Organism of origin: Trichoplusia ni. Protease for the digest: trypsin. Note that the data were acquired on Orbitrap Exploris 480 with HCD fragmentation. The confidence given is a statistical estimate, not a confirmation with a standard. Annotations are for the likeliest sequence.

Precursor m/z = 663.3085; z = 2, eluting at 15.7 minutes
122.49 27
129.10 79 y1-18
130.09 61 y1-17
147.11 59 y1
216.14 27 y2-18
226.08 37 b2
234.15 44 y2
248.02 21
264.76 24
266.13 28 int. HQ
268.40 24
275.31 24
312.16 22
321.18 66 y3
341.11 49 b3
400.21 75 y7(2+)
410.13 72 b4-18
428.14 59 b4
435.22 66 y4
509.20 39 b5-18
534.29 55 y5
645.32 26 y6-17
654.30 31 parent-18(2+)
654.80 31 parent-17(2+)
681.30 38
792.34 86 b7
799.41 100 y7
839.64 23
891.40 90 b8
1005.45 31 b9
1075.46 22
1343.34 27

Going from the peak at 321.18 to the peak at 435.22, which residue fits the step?
Here the gap is 114.04, a match for asparagine (N) with its residue mass of 114.04.

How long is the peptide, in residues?
12 residues.

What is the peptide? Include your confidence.
#1 (pyro)-QNDSVHQVNSSK [very strong, 99%]

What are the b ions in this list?
b2, b3, b4, b7, b8 and b9.

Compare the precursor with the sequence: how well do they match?
theoretical_mz=663.3077; error=+1.3 ppm.

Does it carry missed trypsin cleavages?
Zero missed sites.